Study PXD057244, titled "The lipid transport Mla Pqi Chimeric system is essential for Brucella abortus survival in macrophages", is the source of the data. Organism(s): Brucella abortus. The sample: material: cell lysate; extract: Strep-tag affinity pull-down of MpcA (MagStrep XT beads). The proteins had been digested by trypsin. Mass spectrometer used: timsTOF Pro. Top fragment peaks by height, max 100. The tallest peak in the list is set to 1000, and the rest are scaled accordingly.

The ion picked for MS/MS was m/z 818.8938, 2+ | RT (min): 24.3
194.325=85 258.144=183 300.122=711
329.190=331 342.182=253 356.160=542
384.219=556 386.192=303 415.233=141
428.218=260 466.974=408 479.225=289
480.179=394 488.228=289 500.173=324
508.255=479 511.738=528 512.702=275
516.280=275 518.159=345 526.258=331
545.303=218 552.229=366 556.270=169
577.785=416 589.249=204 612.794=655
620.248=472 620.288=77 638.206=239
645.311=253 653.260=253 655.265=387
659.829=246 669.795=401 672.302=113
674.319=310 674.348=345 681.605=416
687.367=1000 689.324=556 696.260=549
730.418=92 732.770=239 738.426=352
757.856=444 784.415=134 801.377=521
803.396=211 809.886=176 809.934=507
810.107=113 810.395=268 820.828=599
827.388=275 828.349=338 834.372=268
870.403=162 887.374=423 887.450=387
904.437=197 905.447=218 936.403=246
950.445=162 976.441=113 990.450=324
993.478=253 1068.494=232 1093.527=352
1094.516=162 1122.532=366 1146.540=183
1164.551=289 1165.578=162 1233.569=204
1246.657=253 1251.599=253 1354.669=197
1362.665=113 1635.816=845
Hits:
#1 SGLQSATSMSPVTENK | secure
Mods: none; Elemental formula: C66H113N19O27S; Calculated monoisotopic mass: 1635.7774 Da; Mass error: -2.7 ppm; Organism: Brucella abortus
Annotation: 258.144 = b3, 488.228 = y9-NH3^2+, 526.258 = b6-H2O, 645.311 = b7, 687.367 = y6, 809.886 = parent-H2O^2+, 810.395 = parent-NH3^2+, 905.447 = y8, 1093.527 = y10, 1146.540 = b12, 1164.551 = y11, 1233.569 = y12-H2O, 1251.599 = y12